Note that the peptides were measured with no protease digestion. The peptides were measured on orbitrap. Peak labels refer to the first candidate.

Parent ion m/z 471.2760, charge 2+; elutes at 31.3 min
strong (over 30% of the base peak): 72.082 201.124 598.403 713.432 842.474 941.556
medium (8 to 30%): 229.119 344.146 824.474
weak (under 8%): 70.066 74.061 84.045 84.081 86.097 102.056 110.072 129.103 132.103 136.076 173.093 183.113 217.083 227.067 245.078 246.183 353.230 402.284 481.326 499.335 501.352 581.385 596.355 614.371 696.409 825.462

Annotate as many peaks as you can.
246.183 (y_2); 402.284 (y_3); 501.352 (y_4); 598.403 (y_5); 713.432 (y_6); 842.474 (y_7); 229.119 (b_2); 344.146 (b_3); 581.385 (y_5-17); 696.409 (y_6-17); 201.124 (a_2); 217.083 (internal-ED-28); 227.067 (internal-ED-18); 245.078 (internal-ED); 353.230 (internal-PVR); 481.326 (internal-PVRK); 70.066 (imm. P); 72.082 (imm. V); 84.045 (imm. E-18); 84.081 (imm. K-17); 102.056 (imm. E)

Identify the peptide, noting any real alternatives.
1. VEDPVRKV (99%)

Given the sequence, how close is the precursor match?
Against the calculated m/z of 471.2744, the error is +3.5 ppm.

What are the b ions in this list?
b2 and b3.

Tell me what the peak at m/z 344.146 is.
The m/z 344.146 peak is b_3, meaning the first 3 residues (VED), charge 1+.